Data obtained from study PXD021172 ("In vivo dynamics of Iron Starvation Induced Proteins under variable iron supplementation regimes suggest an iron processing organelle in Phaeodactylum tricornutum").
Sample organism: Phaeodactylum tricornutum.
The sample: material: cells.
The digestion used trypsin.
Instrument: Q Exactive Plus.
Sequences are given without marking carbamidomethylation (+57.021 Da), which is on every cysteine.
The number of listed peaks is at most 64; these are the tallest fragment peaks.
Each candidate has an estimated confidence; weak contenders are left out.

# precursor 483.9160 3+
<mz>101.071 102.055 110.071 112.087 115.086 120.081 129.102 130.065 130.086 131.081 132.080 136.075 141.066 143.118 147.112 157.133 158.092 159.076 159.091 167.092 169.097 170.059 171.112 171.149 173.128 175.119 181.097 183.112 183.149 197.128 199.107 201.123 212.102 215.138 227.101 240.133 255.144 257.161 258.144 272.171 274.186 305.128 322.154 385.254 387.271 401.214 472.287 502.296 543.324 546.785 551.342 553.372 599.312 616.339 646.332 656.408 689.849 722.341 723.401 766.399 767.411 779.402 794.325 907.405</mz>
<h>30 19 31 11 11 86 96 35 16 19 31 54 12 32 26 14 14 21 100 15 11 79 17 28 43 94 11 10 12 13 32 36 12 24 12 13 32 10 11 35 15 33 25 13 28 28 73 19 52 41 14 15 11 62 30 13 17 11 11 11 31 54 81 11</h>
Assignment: ASAQPTTDLASLPR with a sodium ion in place of a proton (+21.982 Da); the site is not settled (prob. 90%)
Organism: Phaeodactylum tricornutum
Fragment ions: 101.071 -> imm Q, 112.087 -> imm R-NH3, 131.081 -> a_2, 141.066 -> b_2-H2O, 158.092 -> y_1-NH3, 159.076 -> b_2, 175.119 -> y_1, 212.102 -> b_3-H2O, 255.144 -> y_2-NH3, 272.171 -> y_2, 385.254 -> y_3, 472.287 -> y_4, 543.324 -> y_5, 546.785 -> y_10++, 646.332 -> y_12++, 656.408 -> y_6, 689.849 -> y_13++, 794.325 -> b_8, 907.405 -> b_9